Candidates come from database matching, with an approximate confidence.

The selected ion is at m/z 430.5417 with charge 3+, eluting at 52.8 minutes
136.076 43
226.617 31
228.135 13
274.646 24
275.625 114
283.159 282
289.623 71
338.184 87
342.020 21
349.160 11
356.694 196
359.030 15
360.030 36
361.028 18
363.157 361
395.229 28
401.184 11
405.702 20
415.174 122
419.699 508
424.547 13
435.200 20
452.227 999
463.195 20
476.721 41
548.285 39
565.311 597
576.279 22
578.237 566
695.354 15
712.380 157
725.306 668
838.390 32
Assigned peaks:
mz,ion
338.184,y2
452.227,y3
226.617,y3++
565.311,y4
283.159,y4++
712.380,y5
356.694,y5++
415.174,b3
578.237,b4
289.623,b4++
725.306,b5
363.157,b5++
838.390,b6
419.699,b6++
476.721,b7++
435.200,y3-NH3
548.285,y4-NH3
274.646,y4-NH3++
695.354,y5-NH3
228.135,int. IN
136.076,immonium Y
Candidate: HNYYFINYR
Est. probability: 99%
Alternative assignments: none found
Modified residues: none
Precursor error: +3.4 ppm
Matched intensity: 94%
Bonds covered: 5 of 8
Measured neutral mass: 1288.603 Da
Order not shown by the fragments: H1-Y3, Y8-R9

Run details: Sampled organism(s): Mus musculus. Recorded for this sample: strain: mouse embryonic stem cells; material: nuclear extract; treatment: DSSO cross-linking; extract: anti-ARID1A immunoprecipitation, high-pH reversed-phase fractionated. Enzyme used for proteolysis: trypsin. Setup: Orbitrap Fusion Lumos, CID.